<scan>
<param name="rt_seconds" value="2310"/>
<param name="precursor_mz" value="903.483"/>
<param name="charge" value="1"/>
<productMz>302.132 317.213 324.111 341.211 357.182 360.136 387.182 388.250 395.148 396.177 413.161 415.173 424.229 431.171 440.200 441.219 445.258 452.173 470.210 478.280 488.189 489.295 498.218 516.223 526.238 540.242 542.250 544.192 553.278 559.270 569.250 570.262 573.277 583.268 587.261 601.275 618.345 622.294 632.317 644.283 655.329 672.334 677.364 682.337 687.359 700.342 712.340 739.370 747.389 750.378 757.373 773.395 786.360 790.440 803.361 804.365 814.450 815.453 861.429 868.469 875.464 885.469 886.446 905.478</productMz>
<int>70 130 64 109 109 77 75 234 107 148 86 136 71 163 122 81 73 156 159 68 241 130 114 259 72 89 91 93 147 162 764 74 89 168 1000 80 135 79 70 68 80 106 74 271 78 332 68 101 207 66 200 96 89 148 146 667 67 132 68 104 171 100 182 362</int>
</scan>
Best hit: GVEETAIGK
Assignment confidence: probable, 90%
Monoisotopic mass: 902.4709 Da
Backbone bonds with an ion: 7 of 8
Protein's organism: Homo sapiens
Precursor neutral mass: 902.476 Da
Residues whose order the peaks leave open: G1-V2
Matched peaks: 317.213 is y3, 388.250 is y4, 489.295 is y5, 618.345 is y6, 747.389 is y7, 415.173 is b4, 516.223 is b5, 587.261 is b6, 700.342 is b7, 757.373 is b8, 498.218 is b5-H2O, 569.250 is b6-H2O, 682.337 is b7-H2O, 387.182 is a4, 559.270 is a6, 885.469 is precursor-H2O, 886.446 is precursor-NH3, 302.132 is internal ETA, 360.136 is internal EET, 431.171 is internal EETA, 570.262 is b6-H2O M+1

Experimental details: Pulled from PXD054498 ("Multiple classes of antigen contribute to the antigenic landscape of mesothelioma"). Material from Homo sapiens was analysed. Experimental condition: material: pleural effusion cells; clinical group: epithelioid malignant pleural mesothelioma; extract: HLA class I peptides (W6/32 immunoprecipitation). The peptides went into the measurement without being digested by a protease. Recorded on Bruker Daltonics timsTOF series.